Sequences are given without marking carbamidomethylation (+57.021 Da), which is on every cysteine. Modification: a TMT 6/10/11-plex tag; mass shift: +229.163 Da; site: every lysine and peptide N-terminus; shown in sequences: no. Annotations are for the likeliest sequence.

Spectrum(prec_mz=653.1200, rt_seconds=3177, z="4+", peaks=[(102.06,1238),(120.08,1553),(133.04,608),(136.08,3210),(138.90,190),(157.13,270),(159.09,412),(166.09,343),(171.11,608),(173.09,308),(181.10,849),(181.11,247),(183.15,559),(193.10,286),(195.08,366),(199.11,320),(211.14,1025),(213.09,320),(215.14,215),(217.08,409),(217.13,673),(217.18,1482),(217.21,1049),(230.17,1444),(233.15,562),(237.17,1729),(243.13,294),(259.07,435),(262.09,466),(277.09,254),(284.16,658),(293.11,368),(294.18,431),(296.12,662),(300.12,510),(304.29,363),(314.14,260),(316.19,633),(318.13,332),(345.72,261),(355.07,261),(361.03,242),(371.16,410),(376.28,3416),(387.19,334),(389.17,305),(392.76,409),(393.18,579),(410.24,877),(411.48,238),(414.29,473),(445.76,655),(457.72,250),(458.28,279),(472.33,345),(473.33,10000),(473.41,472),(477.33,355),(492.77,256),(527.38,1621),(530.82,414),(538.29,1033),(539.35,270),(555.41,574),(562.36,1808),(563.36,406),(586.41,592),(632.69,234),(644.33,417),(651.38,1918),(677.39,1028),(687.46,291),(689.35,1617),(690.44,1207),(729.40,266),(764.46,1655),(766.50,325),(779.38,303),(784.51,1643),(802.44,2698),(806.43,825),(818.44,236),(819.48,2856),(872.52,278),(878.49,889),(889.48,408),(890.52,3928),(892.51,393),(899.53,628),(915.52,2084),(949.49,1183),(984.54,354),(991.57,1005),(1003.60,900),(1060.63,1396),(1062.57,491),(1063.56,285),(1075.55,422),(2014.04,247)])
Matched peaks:
376.28 → y1 +K
473.33 → y2 +P
237.17 → y2 2+
586.41 → y3 +L
687.46 → y4 +T
784.51 → y5 +P
392.76 → y5 2+
899.53 → y6 +D
414.29 → b2 +AL
527.38 → b3 +L
690.44 → b4 +Y
819.48 → b5 +E
890.52 → b6 +A
1003.60 → b7 +I
1060.63 → b8 +G
766.50 → y5-H2O
171.11 → internal IG
173.09 → internal TA
181.10 → internal PT-H2O
183.15 → internal LP-CO
199.11 → internal PT
211.14 → internal LP
213.09 → internal DP
215.14 → internal TL
217.08 → internal SE
293.11 → internal YE
296.12 → internal DPT-H2O
300.12 → internal SET-H2O
314.14 → internal DPT
318.13 → internal SET
387.19 → internal TAVD
389.17 → internal SETA
102.06 → imm E
136.08 → imm Y
230.17 → tag ion
Suggested sequence: ALLYEAIGYSETAVDPTLPK - almost certain, 99%
PTMs: only the fixed ones
Calculated mass: 2608.4406 Da
Precursor mass error: +4.0 ppm
Explained intensity: 52%
Bonds covered: 13 of 19
Stretches of unproven order: A1-L2, Y9-V14

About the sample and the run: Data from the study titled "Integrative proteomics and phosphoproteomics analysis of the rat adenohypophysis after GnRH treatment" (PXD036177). Sampled organism(s): Rattus norvegicus. Experimental condition: material: adenohypophysis; multiplexed conditions: negative control and GnRH (gonadorelin) treated. The digesting enzyme was trypsin. Which instrument and fragmentation? Q Exactive HF and HCD.